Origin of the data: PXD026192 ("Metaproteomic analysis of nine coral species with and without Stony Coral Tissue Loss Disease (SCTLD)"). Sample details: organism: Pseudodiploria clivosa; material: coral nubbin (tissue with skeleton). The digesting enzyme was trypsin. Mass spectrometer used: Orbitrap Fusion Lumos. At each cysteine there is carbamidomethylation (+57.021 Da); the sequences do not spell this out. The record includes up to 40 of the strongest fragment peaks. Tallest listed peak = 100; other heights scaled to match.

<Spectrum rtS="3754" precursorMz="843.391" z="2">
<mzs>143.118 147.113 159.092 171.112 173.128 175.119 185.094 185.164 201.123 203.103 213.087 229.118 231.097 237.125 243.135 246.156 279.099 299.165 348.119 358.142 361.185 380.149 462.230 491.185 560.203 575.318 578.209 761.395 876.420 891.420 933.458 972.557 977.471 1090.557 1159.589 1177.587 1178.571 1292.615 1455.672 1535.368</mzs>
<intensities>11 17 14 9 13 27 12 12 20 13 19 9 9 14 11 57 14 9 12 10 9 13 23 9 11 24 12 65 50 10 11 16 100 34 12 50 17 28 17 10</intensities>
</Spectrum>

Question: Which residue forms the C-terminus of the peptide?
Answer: R, that is, arginine.

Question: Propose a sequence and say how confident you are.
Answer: ETYN(+0.98)SLTN(+0.98)WLTDAR (99%)

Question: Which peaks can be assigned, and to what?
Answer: y8 (977.47) | y6 (761.40) | y2 (246.16) | y7 (876.42) | y10 (1177.59) | y9 (1090.56) | y11 (1292.62) | y1 (175.12) | y5 (575.32) | y4 (462.23) | internal SL (201.12) | b2-H2O (213.09) | y12 (1455.67) | W immonium (159.09) | internal YN(+0.98) (279.10) | a2 (203.10) | internal TYN(+0.98) (380.15) | internal SL-CO (173.13) | y10-H2O (1159.59) | b5-H2O (578.21) | b2 (231.10) | y3 (361.19) | b4-H2O (491.19)

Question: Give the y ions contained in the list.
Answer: y1, y2, y3, y4, y5, y6, y7, y8, y9, y10, y11 and y12.

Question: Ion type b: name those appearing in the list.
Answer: b2.

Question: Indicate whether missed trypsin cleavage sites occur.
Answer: There are none.